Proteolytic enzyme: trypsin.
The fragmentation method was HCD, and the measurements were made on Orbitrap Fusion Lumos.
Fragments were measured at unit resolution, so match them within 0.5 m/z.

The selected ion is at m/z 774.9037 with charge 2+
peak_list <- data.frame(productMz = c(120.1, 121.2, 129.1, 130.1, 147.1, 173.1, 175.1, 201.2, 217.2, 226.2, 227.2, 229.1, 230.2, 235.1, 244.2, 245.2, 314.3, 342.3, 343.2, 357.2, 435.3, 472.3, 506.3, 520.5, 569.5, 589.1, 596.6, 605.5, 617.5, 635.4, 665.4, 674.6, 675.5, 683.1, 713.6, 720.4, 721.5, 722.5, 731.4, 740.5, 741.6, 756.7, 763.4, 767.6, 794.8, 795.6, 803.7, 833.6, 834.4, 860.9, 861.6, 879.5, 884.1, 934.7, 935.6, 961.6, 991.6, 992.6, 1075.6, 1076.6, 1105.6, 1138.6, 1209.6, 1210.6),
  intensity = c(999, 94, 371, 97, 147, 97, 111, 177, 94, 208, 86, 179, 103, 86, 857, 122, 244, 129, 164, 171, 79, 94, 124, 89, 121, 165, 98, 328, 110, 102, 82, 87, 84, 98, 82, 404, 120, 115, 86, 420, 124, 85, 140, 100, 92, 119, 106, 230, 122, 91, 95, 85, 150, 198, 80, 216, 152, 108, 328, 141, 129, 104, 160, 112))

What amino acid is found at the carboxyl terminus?
Arginine, i.e. R.

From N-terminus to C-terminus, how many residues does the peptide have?
14 residues.

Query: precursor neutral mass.
Taking the proton mass 1.00728 off the m/z and then multiplying by 2 gives 1547.793 Da.

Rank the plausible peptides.
ESSGLNQIDVAFLR
Probability correct: 0.99

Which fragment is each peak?
ion	m/z
y1	175.1
y3	435.3
y4	506.3
y5	605.5
y6	720.4
y7	833.6
y8	961.6
y9	1075.6
b2	217.2
b4-H2O	343.2
imm(F)	120.1
y6 iso1	721.5
y7 iso1	834.4
y9 iso1	1076.6

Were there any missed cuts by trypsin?
None were missed.

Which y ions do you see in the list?
y1, y3, y4, y5, y6, y7, y8 and y9.

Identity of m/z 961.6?
m/z 961.6 represents y8, namely the last 8 residues (QIDVAFLR), charge 1+.

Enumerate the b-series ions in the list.
b2.